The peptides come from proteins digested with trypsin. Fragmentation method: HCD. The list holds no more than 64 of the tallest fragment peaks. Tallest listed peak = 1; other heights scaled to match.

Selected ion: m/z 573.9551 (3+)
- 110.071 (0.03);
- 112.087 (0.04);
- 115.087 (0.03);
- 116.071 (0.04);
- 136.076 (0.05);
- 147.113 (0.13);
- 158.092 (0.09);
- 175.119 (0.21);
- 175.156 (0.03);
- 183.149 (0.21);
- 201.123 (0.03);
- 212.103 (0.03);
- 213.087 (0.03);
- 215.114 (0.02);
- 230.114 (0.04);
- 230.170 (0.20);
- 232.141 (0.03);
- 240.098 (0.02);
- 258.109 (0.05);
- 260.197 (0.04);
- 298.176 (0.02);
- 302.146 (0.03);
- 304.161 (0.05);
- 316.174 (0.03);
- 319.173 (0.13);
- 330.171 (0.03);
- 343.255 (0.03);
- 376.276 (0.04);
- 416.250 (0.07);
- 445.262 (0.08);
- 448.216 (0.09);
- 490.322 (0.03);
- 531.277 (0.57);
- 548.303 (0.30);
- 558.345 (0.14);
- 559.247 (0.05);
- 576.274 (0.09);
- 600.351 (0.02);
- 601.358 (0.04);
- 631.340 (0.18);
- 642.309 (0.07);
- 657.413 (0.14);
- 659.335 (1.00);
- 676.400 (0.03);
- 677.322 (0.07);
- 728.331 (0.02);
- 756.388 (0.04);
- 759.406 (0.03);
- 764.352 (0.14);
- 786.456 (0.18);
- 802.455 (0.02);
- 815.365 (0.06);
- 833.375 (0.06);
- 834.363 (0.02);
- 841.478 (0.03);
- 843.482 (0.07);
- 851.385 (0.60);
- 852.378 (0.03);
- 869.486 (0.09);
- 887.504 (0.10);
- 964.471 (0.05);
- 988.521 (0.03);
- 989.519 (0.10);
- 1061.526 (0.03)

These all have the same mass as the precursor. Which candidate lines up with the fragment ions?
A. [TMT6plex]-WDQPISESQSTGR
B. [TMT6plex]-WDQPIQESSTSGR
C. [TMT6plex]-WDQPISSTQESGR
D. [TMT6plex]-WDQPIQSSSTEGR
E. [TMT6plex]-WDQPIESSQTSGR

C fits best.

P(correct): 99%
Peak labels:
ion	m/z
y1	175.119
y2	232.141
y3	319.173
y4	448.216
y5	576.274
y6	677.322
y7	764.352
y8	851.385
y9	964.471
y10	1061.526
b1	416.250
b2	531.277
b3	659.335
b4	756.388
y1-NH3	158.092
y2-NH3	215.114
y3-NH3	302.146
y5-NH3	559.247
y8-H2O	833.375
y8-NH3	834.363
b3-NH3	642.309
a3	631.340
int(IS)	201.123
int(TQ-H2O)	212.103
int(TQ)	230.114
int(QE-H2O)	240.098
int(QE)	258.109
int(PIS)	298.176
Imm-R-NH3	112.087
intact tag	230.170